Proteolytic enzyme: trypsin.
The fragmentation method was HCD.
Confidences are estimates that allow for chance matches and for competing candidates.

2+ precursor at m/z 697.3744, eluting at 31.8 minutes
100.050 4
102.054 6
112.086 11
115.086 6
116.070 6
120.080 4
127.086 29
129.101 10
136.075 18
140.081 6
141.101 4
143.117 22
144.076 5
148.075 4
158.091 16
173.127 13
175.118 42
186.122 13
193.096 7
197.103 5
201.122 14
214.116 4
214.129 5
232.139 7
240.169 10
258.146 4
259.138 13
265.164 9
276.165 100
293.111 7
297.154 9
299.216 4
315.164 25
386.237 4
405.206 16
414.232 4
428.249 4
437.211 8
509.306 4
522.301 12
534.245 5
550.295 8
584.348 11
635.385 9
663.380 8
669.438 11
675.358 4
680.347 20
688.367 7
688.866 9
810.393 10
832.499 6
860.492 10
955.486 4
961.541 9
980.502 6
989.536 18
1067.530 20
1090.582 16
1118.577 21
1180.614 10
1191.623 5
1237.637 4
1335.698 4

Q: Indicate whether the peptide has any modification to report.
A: Yes. To be listed: carbamidomethylation on the N-terminus.

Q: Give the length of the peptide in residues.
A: Length: 11 residues.

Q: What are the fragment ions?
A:
276.165 → y2
175.118 → y1
1118.577 → b9
1067.530 → y9
136.075 → Y immonium
989.536 → b8
158.091 → y1-NH3
405.206 → y3
1090.582 → a9
201.122 → internal IS
173.127 → internal IS-CO
259.138 → y2-NH3
112.086 → R-NH3 immonium
584.348 → b5
1180.614 → y10
860.492 → b7
810.393 → y6
961.541 → a8
688.866 → p-H2O(2+) iso1
293.111 → internal YE
688.367 → p-H2O(2+)
980.502 → y8
832.499 → a7
102.054 → E immonium
214.129 → b1
534.245 → y4
299.216 → a2
258.146 → internal ISG

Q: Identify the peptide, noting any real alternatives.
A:
1. [Carbamidomethyl]-RISGLIYEETR (0.90)

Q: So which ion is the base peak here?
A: At m/z 276.165: y2, corresponding to the last 2 residues (TR), charge 1+.

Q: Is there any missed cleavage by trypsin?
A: Yes: after R1 (1 in all).

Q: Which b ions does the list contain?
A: b1, b5, b7, b8 and b9.

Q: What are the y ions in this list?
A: y1, y2, y3, y4, y6, y8, y9 and y10.